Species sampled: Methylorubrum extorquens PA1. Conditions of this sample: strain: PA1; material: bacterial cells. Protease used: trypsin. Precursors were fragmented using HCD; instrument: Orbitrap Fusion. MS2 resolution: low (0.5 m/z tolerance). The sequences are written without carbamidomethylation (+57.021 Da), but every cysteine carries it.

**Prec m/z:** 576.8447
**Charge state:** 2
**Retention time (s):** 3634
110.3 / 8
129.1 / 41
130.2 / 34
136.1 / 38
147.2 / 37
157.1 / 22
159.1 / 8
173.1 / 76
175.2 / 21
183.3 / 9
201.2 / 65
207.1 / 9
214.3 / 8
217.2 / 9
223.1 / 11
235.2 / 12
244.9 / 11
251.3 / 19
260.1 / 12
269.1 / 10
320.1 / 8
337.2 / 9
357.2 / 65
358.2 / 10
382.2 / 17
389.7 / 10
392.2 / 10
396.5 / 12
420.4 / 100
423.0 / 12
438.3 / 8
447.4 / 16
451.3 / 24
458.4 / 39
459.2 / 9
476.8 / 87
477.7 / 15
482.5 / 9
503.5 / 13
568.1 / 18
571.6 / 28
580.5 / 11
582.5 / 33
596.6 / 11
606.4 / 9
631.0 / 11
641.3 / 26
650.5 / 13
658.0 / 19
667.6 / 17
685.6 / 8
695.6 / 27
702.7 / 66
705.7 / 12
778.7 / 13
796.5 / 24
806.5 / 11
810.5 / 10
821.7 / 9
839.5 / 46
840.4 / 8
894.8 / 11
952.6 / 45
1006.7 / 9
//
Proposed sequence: SILHMLTPLK
Estimated confidence: almost certain
Modifications: none
Calculated monoisotopic mass: 1151.6737 Da
Precursor error: +1.0 ppm
Bond coverage: 8 of 9
Order not shown by the fragments: S1-I2
Fragment annotation: 147.2 y1; 260.1 y2; 357.2 y3; 458.4 y4; 571.6 y5; 702.7 y6; 839.5 y7; 420.4 y7 2+; 952.6 y8; 476.8 y8 2+; 201.2 b2; 451.3 b4; 582.5 b5; 695.6 b6; 796.5 b7; 1006.7 b9; 129.1 y1-H2O; 183.3 b2-H2O; 173.1 a2; 568.1 parent-H2O 2+; 358.2 y3 iso1; 840.4 y7 iso1